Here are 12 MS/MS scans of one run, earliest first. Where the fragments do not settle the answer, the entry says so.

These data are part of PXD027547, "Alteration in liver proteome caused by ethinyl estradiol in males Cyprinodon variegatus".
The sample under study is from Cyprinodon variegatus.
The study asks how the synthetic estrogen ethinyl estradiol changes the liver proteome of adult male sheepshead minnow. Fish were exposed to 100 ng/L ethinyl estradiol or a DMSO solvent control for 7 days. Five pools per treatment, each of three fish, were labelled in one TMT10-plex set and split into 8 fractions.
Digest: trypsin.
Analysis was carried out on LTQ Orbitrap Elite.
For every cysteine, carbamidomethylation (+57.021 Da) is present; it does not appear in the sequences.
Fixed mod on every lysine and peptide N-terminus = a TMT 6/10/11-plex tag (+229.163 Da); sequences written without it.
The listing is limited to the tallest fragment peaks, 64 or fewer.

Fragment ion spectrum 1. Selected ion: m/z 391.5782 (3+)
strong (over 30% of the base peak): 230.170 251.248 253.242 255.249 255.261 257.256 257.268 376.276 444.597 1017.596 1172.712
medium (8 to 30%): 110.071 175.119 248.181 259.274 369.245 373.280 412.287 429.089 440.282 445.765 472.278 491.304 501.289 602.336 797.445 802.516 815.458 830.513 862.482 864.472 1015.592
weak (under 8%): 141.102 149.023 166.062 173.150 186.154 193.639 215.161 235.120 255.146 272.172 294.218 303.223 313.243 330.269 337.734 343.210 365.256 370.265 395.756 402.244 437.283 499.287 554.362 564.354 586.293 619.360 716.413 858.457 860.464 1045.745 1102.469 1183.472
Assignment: no confident match

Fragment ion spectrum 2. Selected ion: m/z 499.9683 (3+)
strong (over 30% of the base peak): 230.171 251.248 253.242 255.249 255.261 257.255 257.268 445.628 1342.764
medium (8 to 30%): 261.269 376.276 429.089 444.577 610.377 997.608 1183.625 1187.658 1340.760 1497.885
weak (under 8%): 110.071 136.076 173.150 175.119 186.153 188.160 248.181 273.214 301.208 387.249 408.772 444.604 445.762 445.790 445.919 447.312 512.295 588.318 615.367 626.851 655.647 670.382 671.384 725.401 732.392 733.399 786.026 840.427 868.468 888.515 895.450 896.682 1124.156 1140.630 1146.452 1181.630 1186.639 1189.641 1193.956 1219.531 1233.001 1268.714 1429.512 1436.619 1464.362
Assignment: AKDDYAK
Match confidence: 0.90
Mods: only the fixed ones | Precursor error: +1.6 ppm | Matched intensity: 14% | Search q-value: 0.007 | Protein: Cingulin (A0A3Q2EKF1) | Protein positions: 683-689 | Residues whose order the peaks leave open: none
Peak assignments: 376.276 = y1, 447.312 = y2, 610.377 = y3, 725.401 = y4, 840.427 = y5, 301.208 = b1, 387.249 = b3++, 888.515 = b4, 273.214 = a1, 1497.885 = precursor, 136.076 = Imm-Y, 230.171 = tag ion

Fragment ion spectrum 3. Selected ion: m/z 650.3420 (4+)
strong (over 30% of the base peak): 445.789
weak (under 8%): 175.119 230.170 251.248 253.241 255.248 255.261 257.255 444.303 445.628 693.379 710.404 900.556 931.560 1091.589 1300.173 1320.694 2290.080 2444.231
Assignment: KGSAECTQPENLDPANRPR
Match confidence: 0.90
Mods: only the fixed ones | Precursor error: +0.1 ppm | Matched intensity: 10% | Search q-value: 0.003 | Protein: N-acylneuraminate cytidylyltransferase (A0A3Q2CD93) | Protein positions: 174-192 | Residues whose order the peaks leave open: K1-E5, T7-Q8, P9-D13, P14-P18
Peak assignments: 175.119 = y1, 710.404 = y6, 931.560 = b5, 1091.589 = b6, 1320.694 = b8, 693.379 = y6-NH3, 230.170 = tag ion

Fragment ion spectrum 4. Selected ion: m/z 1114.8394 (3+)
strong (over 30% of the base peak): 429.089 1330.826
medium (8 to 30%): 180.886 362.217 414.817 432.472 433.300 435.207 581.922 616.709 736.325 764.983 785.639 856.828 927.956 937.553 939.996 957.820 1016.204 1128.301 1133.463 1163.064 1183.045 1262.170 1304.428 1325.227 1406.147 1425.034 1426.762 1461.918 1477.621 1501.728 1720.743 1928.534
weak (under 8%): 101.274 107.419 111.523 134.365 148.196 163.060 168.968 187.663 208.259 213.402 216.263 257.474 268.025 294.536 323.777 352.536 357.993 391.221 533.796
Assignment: no reliable match

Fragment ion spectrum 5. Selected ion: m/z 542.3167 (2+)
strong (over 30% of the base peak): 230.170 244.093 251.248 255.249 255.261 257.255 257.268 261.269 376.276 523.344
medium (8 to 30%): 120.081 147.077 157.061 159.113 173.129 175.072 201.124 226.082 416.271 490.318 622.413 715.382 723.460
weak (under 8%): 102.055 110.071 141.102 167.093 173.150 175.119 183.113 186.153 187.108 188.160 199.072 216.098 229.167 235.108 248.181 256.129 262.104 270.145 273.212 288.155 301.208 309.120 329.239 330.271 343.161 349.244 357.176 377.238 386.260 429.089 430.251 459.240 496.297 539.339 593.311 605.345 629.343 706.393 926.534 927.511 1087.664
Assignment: not identified

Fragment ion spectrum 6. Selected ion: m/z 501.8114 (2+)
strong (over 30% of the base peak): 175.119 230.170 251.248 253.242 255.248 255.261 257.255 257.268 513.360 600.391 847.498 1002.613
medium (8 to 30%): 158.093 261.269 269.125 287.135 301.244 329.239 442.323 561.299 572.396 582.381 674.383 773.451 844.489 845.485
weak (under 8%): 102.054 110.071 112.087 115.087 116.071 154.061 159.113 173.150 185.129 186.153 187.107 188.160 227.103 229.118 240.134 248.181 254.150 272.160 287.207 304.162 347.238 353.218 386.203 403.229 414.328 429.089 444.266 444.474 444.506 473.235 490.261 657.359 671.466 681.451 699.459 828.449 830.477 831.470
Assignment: VLASVER
Match confidence: 0.95
Mods: only the fixed ones | Precursor error: +1.0 ppm | Matched intensity: 47% | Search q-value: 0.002 | Protein: malate synthase (A0A3Q2C8C9) | Protein positions: 321-327 | Residues whose order the peaks leave open: none
Peak assignments: 175.119 = y1, 304.162 = y2, 403.229 = y3, 490.261 = y4, 561.299 = y5, 674.383 = y6, 329.239 = b1, 442.323 = b2, 513.360 = b3, 600.391 = b4, 699.459 = b5, 158.093 = y1-NH3, 287.135 = y2-NH3, 386.203 = y3-NH3, 473.235 = y4-NH3, 657.359 = y6-NH3, 582.381 = b4-H2O, 681.451 = b5-H2O, 301.244 = a1, 414.328 = a2, 572.396 = a4, 671.466 = a5, 1002.613 = precursor, 254.150 = internal-LAS-H2O, 272.160 = internal-LAS, 102.054 = Imm-E, 112.087 = Imm-R-NH3, 230.170 = tag ion

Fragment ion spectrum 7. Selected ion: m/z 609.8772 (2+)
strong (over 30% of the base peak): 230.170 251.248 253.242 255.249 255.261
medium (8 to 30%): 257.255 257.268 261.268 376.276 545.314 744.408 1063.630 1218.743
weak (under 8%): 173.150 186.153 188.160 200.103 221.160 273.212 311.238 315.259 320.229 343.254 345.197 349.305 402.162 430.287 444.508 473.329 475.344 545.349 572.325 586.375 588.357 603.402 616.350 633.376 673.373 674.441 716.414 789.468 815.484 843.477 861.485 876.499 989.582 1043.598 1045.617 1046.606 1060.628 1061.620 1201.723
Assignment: LSDAQVK
Match confidence: 0.90
Mods: only the fixed ones | Precursor error: +1.1 ppm | Matched intensity: 32% | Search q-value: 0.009 | Residues whose order the peaks leave open: none
Peak assignments: 376.276 = y1, 475.344 = y2, 603.402 = y3, 674.441 = y4, 789.468 = y5, 876.499 = y6, 343.254 = b1, 430.287 = b2, 545.314 = b3, 616.350 = b4, 744.408 = b5, 843.477 = b6, 586.375 = y3-NH3, 315.259 = a1, 588.357 = a4, 716.414 = a5, 815.484 = a6, 1218.743 = precursor, 230.170 = tag ion

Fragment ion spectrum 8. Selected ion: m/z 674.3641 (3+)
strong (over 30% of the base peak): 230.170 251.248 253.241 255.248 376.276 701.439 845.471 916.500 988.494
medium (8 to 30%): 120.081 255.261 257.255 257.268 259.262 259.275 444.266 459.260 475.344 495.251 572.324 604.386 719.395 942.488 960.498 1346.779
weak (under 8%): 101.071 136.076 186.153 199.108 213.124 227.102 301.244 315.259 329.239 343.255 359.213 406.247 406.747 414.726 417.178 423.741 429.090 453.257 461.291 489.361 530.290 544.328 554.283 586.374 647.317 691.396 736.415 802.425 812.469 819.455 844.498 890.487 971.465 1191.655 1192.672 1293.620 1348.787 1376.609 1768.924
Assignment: no reliable match

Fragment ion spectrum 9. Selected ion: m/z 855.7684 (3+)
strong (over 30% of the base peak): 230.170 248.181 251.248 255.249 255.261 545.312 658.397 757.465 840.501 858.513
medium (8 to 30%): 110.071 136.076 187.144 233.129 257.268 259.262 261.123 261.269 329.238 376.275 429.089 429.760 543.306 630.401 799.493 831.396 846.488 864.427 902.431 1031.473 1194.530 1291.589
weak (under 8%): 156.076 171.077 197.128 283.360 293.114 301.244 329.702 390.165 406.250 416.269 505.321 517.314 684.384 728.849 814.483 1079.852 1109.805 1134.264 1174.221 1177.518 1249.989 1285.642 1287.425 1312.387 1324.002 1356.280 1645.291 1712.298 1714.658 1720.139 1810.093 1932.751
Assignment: unidentified

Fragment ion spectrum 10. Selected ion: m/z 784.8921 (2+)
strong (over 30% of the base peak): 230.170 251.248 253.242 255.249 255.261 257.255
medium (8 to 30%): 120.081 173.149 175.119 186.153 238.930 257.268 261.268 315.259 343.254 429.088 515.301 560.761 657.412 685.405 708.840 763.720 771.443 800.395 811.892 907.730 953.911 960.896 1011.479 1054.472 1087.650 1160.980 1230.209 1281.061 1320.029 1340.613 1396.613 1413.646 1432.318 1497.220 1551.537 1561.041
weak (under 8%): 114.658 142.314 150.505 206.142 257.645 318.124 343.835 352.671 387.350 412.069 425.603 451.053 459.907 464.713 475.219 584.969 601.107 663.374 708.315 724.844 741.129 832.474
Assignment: LGDGLFLECCR
Match confidence: 0.70
Alternative assignments: something else [0.30]
Peak assignments: 175.119 = y1, 1054.472 = y8, 343.254 = b1, 515.301 = b3, 685.405 = b5, 832.474 = b6, 318.124 = y2-NH3, 315.259 = a1, 657.412 = a5, 120.081 = Imm-F, 230.170 = tag ion

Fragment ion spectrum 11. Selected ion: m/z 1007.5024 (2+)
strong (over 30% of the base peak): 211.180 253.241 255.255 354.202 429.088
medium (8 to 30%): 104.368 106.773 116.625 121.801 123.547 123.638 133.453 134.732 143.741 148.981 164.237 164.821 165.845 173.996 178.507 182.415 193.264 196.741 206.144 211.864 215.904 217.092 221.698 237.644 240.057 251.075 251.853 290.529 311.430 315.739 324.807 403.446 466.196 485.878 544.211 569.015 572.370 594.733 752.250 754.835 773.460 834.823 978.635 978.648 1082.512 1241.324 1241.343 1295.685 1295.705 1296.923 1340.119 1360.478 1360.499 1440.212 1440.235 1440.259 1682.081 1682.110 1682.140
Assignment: no peptide assigned

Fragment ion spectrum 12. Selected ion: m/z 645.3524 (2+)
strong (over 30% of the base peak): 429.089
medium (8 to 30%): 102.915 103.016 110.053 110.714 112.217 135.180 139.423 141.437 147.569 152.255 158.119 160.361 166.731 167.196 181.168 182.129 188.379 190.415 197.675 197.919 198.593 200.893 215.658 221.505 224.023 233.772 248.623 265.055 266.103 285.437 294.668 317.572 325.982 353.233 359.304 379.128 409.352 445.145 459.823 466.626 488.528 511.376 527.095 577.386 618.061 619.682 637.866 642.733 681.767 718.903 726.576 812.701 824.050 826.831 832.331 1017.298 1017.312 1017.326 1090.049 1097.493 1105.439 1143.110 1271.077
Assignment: no reliable match